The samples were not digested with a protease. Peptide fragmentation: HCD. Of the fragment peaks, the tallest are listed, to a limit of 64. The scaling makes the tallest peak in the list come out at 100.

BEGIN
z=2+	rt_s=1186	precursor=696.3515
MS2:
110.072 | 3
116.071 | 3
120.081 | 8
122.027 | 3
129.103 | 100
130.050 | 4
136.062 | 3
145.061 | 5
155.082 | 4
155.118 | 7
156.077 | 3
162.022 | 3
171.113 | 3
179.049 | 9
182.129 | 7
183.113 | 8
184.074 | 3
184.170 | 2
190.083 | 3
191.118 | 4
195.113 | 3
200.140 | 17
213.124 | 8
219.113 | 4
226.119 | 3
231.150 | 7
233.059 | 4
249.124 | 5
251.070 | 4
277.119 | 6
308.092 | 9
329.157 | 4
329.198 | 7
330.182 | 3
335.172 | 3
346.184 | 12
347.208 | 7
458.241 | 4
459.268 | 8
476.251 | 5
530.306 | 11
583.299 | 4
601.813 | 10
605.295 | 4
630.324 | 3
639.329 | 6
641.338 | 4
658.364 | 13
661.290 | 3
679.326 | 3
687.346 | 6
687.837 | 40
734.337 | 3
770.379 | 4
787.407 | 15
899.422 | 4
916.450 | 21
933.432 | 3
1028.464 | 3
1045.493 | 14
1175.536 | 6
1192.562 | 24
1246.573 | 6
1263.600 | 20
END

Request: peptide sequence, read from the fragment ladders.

A precursor at m/z 696.3515 with charge 2+ means a neutral mass of 1390.688 Da.

The y series is read from the C-terminus and starts from water plus a proton (19.018):
y2 190.083: +171.065 = a mass that would fit G + N
y3 346.184: +156.101 = R
y4 459.268: +113.084 = L/I
y5 530.306: +71.038 = A
y6 658.364: +128.058 = Q
y7 787.407: +129.043 = E
y8 916.450: +129.043 = E
y9 1045.493: +129.043 = E
y10 1192.562: +147.069 = F
y11 1263.600: +71.038 = A
The last y ion falls 128.10 short of MH+, which corresponds to K

b ions in order from the N-terminus, measured from a proton (1.007):
b2 200.140: +199.133 = a mass that would fit A + K
b3 347.208: +147.068 = F
b4 476.251: +129.043 = E
b5 605.295: +129.044 = E
b6 734.337: +129.042 = E
b8 933.432: +199.095 = a mass that would fit A + Q

From these steps alone: KAFEEEQALR<171.065>. Leu and Ile weigh the same, so both are written L.

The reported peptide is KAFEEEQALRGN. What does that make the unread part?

The gap of 171.065 is GN, calculated 171.064.
The peptide's calculated mass is 1390.684 Da.

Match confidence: 99%
Fragment ions: 120.08 = immonium F; 182.13 = b2-H2O; 183.11 = b2-NH3; 190.08 = y2; 191.12 = internal-AF-CO; 200.14 = b2; 219.11 = internal-AF; 249.12 = internal-FE-CO; 277.12 = internal-FE; 329.16 = y3-NH3; 329.20 = b3-H2O; 330.18 = b3-NH3; 346.18 = y3; 347.21 = b3; 458.24 = b4-H2O; 459.27 = y4; 476.25 = b4; 530.31 = y5; 601.81 = b10^2+; 605.30 = b5; 630.32 = b11^2+; 641.34 = y6-NH3; 658.36 = y6; 687.35 = precursor-H2O^2+; 687.84 = precursor-NH3^2+; 734.34 = b6; 770.38 = y7-NH3; 787.41 = y7; 899.42 = y8-NH3; 916.45 = y8; 933.43 = b8; 1028.46 = y9-NH3; 1045.49 = y9; 1175.54 = y10-NH3; 1192.56 = y10; 1246.57 = y11-NH3; 1263.60 = y11